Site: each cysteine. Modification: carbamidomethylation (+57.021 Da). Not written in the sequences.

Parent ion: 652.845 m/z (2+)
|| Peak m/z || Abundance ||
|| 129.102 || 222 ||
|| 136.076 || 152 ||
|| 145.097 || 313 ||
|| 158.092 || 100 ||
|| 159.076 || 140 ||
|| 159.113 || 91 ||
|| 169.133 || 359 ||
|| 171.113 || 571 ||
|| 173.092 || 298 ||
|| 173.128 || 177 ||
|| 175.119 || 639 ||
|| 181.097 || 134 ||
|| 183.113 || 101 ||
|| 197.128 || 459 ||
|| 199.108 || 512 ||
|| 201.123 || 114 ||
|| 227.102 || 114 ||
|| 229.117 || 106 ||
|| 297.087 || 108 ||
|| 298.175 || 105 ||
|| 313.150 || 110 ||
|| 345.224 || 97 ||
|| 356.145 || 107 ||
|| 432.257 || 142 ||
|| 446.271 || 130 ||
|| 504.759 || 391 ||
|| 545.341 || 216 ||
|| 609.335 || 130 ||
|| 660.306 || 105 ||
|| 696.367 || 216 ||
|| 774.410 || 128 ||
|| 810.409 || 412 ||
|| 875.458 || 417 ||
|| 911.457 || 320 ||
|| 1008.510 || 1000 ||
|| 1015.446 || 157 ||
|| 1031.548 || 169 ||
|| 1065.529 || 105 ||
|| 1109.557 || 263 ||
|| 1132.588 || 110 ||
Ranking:
  TATGVTNDISAVR, 99%
Theoretical neutral mass: 1303.6732 Da; Bonds covered: 8 of 12; Peptide ends: one end was not made by the enzyme; Residues the ladder does not order: T1-A2, G4-V5, N7-D8, A11-V12
Fragment annotation:
175.12,y(1)
345.22,y(3)
432.26,y(4)
545.34,y(5)
774.41,y(7)
875.46,y(8)
1031.55,y(10)
1132.59,y(11)
173.09,b(2)
158.09,y(1)-NH3
313.15,b(4)-H2O
145.10,a(2)

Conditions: Organism of origin: Arabidopsis thaliana. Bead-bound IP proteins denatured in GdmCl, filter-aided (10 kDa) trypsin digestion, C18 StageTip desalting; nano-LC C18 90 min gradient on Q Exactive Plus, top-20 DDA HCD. Conditions of this sample: genotype: FER-GFP transgenic; treatment: FER-GFP pull-down. Digestion enzyme: trypsin. The instrument was Q Exactive Plus, and the fragmentation method was HCD.